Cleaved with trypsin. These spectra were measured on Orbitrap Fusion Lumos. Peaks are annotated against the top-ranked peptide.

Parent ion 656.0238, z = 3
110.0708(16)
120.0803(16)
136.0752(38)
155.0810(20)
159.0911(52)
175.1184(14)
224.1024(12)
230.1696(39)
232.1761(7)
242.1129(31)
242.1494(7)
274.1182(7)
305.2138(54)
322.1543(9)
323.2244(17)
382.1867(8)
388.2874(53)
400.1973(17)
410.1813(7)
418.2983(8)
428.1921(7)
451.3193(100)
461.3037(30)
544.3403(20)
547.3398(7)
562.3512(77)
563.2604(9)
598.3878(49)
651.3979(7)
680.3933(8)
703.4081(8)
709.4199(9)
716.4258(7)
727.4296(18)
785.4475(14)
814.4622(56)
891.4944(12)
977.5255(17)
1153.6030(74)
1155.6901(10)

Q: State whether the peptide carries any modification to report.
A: Yep: a TMTpro tag on K2 and a TMTpro tag on K11.

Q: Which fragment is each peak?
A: 451.3193 (y1 +K(+304.21)) | 598.3878 (y2 +F) | 727.4296 (y3 +E) | 814.4622 (y4 +S) | 977.5255 (y5 +Y) | 562.3512 (b2 +EK(+304.21)) | 716.4258 (b4 +PG) | 709.4199 (y3-18) | 544.3403 (b2-18) | 785.4475 (b5-18) | 155.0810 (internal-PG) | 224.1024 (internal-PGS-18) | 242.1129 (internal-PGS) | 274.1182 (internal-SW) | 428.1921 (internal-PGSW) | 120.0803 (F immonium) | 136.0752 (Y immonium) | 159.0911 (W immonium) | 305.2138 (cleaved tag)

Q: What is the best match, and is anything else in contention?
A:
1. EK(+304.21)PGSWYSEFK(+304.21) - 0.99